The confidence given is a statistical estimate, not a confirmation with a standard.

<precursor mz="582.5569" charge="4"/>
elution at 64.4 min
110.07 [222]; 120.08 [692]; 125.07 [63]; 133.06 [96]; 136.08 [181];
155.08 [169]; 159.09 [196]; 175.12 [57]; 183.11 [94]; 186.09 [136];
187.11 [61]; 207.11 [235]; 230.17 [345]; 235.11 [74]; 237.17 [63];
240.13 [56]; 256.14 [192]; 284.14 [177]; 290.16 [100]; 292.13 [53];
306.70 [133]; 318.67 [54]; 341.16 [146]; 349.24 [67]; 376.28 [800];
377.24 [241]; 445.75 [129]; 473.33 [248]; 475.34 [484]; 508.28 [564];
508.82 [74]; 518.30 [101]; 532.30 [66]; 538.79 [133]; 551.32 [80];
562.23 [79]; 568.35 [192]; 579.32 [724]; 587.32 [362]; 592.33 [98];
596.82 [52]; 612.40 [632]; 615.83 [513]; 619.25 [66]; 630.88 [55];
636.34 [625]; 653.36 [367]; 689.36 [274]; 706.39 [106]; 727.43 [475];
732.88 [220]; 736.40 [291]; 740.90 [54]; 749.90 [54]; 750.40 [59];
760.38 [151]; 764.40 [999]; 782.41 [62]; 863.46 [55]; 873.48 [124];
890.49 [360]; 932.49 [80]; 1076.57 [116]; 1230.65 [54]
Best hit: [TMT6plex]-FMAGQVSFGPWYDHVK[TMT6plex], probability 99%
PTMs: a TMT 6/10/11-plex tag on the N-terminus and a TMT 6/10/11-plex tag on K16; Formula: C105[13C]8H161N23[15N]2O26S; Mass error: +0.5 ppm; Share of listed intensity explained: 82%; Bond coverage: 15 of 15; Source protein: Sulfotransferase 1 family member D1 (Sult1d1, Q3UZZ6); Position in protein: 162-177; Organism: Mus musculus; Observed mass: 2326.198 Da; Residues the ladder does not order: none
Peak labels: 110.07 = H immonium; 120.08 = F immonium; 136.08 = Y immonium; 155.08 = internal-GP; 159.09 = W immonium; 186.09 = internal-GQ; 187.11 = internal-VS; 207.11 = internal-SF-28; 230.17 = cleaved tag; 235.11 = internal-SF; 256.14 = internal-PW-28; 284.14 = internal-PW; 292.13 = internal-SFG; 306.70 = y3(2+); 341.16 = internal-GPW; 349.24 = a1; 376.28 = y1; 377.24 = b1; 445.75 = y5(2+); 475.34 = y2; 508.28 = b2; 538.79 = y6(2+); 551.32 = a3; 562.23 = internal-PWYD; 579.32 = b3; 587.32 = y7(2+); 612.40 = y3; 615.83 = y8(2+); 636.34 = b4; 689.36 = y9(2+); 727.43 = y4; 732.88 = y10(2+); 736.40 = a5; 764.40 = b5; 782.41 = y11(2+); 863.46 = b6; 890.49 = y5; 932.49 = b7-18; 1076.57 = y6; 1230.65 = y8

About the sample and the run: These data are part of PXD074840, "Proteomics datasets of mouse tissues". The sample comes from Mus musculus. Sample details: strain: C57BL/6N; sex: male and female mixed in TMT set. Cleaved with trypsin. Which instrument and fragmentation? Orbitrap Exploris 240 and HCD.